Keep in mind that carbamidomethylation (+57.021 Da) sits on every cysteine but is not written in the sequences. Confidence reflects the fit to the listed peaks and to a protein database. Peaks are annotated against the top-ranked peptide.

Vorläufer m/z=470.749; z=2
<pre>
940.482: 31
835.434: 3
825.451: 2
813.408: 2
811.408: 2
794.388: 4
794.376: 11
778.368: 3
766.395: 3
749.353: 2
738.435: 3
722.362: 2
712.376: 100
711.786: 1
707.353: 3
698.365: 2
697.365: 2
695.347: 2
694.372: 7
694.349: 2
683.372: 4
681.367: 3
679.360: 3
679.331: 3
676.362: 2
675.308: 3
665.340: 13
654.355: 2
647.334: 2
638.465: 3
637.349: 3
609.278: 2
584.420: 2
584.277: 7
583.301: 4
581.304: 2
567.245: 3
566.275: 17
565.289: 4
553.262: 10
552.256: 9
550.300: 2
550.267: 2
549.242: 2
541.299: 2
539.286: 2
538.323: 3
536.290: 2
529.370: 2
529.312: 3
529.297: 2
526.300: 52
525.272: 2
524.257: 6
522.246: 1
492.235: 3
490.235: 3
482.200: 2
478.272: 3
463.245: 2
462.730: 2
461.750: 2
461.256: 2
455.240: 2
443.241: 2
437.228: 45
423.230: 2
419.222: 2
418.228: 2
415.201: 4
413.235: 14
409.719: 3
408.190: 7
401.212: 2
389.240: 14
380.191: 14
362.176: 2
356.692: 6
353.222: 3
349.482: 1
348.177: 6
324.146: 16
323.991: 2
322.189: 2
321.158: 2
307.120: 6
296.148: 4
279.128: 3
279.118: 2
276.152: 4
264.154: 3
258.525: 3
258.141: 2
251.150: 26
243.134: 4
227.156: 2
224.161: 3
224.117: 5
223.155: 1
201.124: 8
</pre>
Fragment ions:
| m/z | ion |
|---|---|
| 276.152 | y2+ |
| 389.240 | y3+ |
| 526.300 | y4+ |
| 712.376 | y5+ |
| 356.692 | y5++ |
| 825.451 | y6+ |
| 413.235 | y6++ |
| 415.201 | b3+ |
| 552.256 | b4+ |
| 665.340 | b5+ |
| 794.388 | b6+ |
| 258.141 | y2-H2O+ |
| 694.372 | y5-H2O+ |
| 695.347 | y5-NH3+ |
| 348.177 | y5-NH3++ |
| 647.334 | b5-H2O+ |
| 201.124 | a2+ |
| 637.349 | a5+ |
| 461.750 | parent-H2O++ |
| 940.482 | parent+ |
| 223.155 | int HI-CO |
| 243.134 | int IE |
| 251.150 | int HI |
| 324.146 | int WH |
| 380.191 | int HIE |
| 437.228 | int LWH |
| 566.275 | int WHIE |
Match: DLWHIEK
Conf.: 0.99
Formula: C44H65N11O12; Calculated mass: 939.4814 Da; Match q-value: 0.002; Measured neutral mass: 939.483 Da; Stretches of unproven order: none

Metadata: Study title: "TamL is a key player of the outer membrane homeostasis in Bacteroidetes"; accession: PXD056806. Sample organism: Flavobacterium johnsoniae. The sample: medium: CYE medium. Enzymatic digestion was performed using trypsin. Source instrument: timsTOF Pro.